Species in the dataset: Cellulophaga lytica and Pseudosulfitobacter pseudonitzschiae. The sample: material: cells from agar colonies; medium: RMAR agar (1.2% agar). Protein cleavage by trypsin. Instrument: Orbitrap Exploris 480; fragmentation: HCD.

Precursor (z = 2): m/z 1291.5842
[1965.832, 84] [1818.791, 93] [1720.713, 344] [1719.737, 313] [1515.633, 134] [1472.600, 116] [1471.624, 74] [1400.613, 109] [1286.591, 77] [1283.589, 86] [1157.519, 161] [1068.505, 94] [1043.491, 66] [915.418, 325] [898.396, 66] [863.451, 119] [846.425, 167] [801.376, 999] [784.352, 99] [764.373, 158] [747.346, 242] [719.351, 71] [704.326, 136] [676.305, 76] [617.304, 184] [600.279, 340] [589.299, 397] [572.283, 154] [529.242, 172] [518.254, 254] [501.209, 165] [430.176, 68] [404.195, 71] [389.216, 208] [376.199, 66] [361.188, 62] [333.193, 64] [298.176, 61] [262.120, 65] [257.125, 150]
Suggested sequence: AANFGGVFVGFDNENQNPDAENQK (very high, 99%)
Mass error: +2.7 ppm | Share of listed intensity explained: 78% | Bonds covered: 15 of 23 | Protein match: TonB-dependent receptor plug (Celly_1082, F0REV6) | Taxon: Cellulophaga lytica | Precursor neutral mass: 2581.154 Da | Stretches of unproven order: A1-N3, G5-V7, G10-F11, N13-E14, N22-K24
Peak annotations:
389.216: y3+
518.254: y4+
589.299: y5+
704.326: y6+
801.376: y7+
915.418: y8+
1043.491: y9+
1157.519: y10+
1400.613: y12+
1515.633: y13+
1719.737: y15+
1818.791: y16+
1965.832: y17+
257.125: b3+
404.195: b4+
617.304: b7+
764.373: b8+
863.451: b9+
784.352: y7-NH3+
898.396: y8-NH3+
501.209: b6-NH3+
600.279: b7-NH3+
747.346: b8-NH3+
846.425: b9-NH3+
376.199: a4+
262.120: int NF
361.188: int FGGV